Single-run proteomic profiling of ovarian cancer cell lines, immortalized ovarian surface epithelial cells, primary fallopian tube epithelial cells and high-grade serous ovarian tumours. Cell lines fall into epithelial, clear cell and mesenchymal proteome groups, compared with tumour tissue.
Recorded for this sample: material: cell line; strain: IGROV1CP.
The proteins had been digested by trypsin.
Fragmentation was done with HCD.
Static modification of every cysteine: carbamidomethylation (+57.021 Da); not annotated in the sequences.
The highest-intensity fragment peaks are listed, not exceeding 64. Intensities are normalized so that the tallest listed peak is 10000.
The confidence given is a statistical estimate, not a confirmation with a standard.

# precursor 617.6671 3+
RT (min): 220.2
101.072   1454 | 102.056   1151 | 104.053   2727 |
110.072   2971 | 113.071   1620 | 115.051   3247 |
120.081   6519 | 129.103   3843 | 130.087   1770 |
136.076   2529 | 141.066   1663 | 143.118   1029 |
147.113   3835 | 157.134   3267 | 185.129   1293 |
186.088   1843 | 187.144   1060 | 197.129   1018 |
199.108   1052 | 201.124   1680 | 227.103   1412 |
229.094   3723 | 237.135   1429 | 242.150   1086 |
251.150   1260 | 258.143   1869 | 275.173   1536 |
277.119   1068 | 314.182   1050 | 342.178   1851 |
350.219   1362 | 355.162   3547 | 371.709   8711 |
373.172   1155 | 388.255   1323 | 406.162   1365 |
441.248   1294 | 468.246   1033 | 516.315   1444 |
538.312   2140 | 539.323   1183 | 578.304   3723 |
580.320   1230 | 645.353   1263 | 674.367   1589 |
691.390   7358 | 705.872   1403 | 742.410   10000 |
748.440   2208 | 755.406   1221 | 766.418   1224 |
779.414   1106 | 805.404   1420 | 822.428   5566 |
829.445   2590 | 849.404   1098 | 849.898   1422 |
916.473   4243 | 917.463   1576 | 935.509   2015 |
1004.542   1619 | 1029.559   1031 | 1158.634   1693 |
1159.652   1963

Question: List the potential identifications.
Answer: [+43.0058]-ANIVHLMLSSPEQIQK
Confidence in the match: high

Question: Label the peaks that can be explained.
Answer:
101.072	imm Q
102.056	imm E
104.053	imm M
110.072	imm H
115.051	b1
129.103	y1-H2O
130.087	y1-NH3
147.113	y1
199.108	int. PE-CO
201.124	int. LS
227.103	int. PE
229.094	b2
237.135	int. VH
242.150	int. QI
251.150	int. HL
258.143	y2-NH3
275.173	y2
314.182	a3
342.178	b3
350.219	int. IVH
355.162	int. PEQ
371.709	y6++
388.255	y3
441.248	b4
468.246	int. PEQI
516.315	y4
578.304	b5
645.353	y5
674.367	b6-NH3
691.390	b6
705.872	y12++
742.410	y6
755.406	y13++
805.404	b7-NH3
822.428	b7
829.445	y7
916.473	y8
935.509	b8
1004.542	b9-H2O
1029.559	y9

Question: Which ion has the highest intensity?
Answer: The peak at m/z 742.410 is the ion y6, which here means the last 6 residues (PEQIQK), charge 1+.

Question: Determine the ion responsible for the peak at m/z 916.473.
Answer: Peak m/z 916.473 -> y8: the last 8 residues (SSPEQIQK), charge 1+.

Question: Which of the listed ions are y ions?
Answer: y1, y2, y3, y4, y5, y6, y7, y8, y9, y12 and y13.